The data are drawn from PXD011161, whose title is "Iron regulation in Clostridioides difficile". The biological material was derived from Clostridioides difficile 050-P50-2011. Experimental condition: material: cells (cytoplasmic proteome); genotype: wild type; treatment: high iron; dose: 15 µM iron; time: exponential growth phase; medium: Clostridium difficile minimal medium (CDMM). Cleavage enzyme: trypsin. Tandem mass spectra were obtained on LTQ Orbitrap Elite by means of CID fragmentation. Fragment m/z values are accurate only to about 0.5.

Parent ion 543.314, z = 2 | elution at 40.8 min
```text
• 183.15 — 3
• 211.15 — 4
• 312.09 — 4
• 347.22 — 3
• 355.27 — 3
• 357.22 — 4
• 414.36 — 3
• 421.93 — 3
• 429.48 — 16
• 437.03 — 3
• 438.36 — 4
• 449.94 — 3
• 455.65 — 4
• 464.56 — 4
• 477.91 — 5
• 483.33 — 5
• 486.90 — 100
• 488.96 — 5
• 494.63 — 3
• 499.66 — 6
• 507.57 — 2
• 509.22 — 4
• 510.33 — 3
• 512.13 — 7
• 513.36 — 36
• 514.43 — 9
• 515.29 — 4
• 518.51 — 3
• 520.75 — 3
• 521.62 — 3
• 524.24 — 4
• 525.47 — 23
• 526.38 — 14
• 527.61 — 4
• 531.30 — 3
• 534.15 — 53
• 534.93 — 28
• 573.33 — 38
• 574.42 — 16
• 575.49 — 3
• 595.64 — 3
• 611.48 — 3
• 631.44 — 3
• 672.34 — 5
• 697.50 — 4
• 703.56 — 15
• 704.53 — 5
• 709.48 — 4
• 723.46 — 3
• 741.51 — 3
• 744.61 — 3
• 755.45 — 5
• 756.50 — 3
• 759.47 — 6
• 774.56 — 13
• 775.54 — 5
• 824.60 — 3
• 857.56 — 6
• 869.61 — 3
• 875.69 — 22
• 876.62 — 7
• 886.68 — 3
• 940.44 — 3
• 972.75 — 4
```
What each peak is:
* 183.15 = a2
* 211.15 = b2
* 347.22 = y3
* 355.27 = a4
* 429.48 = y8-H2O++ or y4-NH3
* 486.90 = y9++
* 534.15 = prec-H2O++
* 703.56 = y6
* 704.53 = y6 isotope
* 774.56 = y7
* 775.54 = y7 isotope
* 857.56 = y8-H2O
* 875.69 = y8
* 876.62 = y8 isotope
* 972.75 = y9
Potential peptides:
* LPTAEQVSLK | 0.98
Chemical formula: C48H84N12O16
Backbone bonds with an ion: 5 of 9
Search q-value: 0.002
Protein: Magnesium transporter (sapB_1, A0AAX3GXK1)
Location: 148-157
Protein's organism: Clostridioides difficile
Observed mass: 1084.613 Da
Residues whose order the peaks leave open: E5-V7, S8-K10